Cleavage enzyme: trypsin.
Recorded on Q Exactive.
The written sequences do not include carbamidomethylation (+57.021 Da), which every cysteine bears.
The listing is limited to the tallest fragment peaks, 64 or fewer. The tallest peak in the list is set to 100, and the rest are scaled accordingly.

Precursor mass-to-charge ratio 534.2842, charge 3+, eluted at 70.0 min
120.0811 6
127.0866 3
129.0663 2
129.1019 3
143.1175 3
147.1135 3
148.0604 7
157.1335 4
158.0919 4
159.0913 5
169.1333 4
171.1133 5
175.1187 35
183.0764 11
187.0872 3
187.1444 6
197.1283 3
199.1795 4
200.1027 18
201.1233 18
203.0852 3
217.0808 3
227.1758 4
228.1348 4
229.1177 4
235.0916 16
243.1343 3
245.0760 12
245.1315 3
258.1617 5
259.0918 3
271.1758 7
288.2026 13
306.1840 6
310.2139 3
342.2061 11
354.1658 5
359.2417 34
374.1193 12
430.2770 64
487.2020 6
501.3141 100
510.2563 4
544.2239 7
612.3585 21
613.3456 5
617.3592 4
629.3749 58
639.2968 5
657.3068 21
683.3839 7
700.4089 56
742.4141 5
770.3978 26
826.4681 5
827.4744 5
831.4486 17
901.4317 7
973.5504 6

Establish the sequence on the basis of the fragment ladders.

At charge 3+, a precursor m/z of 534.2842 gives a neutral mass of 1599.831 Da.

y series, read from the C-terminus, starting from water plus a proton (19.018):
y1 175.1187: +156.1009 = R
y2 288.2026: +113.0839 = L/I
y3 359.2417: +71.0391 = A
y4 430.2770: +71.0353 = A
y5 501.3141: +71.0371 = A
y6 629.3749: +128.0608 = Q
y7 700.4089: +71.0340 = A
y8 831.4486: +131.0397 = M
From the end of the y ladder to the whole peptide (MH+): 769.39 = a gap that this step does not resolve

With a proton (1.007) as the starting point, the b ladder from the N-terminus reads:
b2 171.1133: +170.1060 = a gap that fits A + V, or G + L/I (order open)
b? 657.3068: +486.1935 = a gap that this step does not resolve
b? 770.3978: +113.0910 = L/I
b? 901.4317: +131.0339 = M

Partial sequence: (170.1060 Da)(486.1935 Da)LMAQAAALR. Leu and Ile weigh the same, so both are written L.

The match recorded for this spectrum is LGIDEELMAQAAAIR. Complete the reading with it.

170.1060: LG, 170.106 by calculation
486.1935: IDEE, 486.196 by calculation
The whole peptide comes to 1599.829 Da, against 1599.831 measured.

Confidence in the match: 99%
Ions assigned:
- 175.1187: y1 +R
- 288.2026: y2 +I
- 359.2417: y3 +A
- 430.2770: y4 +A
- 501.3141: y5 +A
- 629.3749: y6 +Q
- 700.4089: y7 +A
- 831.4486: y8 +M
- 171.1133: b2 +LG
- 657.3068: b6
- 770.3978: b7 +L
- 901.4317: b8 +M
- 158.0919: y1-NH3
- 271.1758: y2-NH3
- 683.3839: y7-NH3
- 510.2563: b5-H2O
- 639.2968: b6-H2O
- 143.1175: a2
- 200.1027: int(AQ)
- 201.1233: int(ID-CO)
- 203.0852: int(MA)
- 217.0808: int(DE-CO)
- 229.1177: int(ID)
- 243.1343: int(EL)
- 245.0760: int(DE)
- 245.1315: int(LM)
- 259.0918: int(EE)
- 374.1193: int(DEE)
- 487.2020: int(IDEE)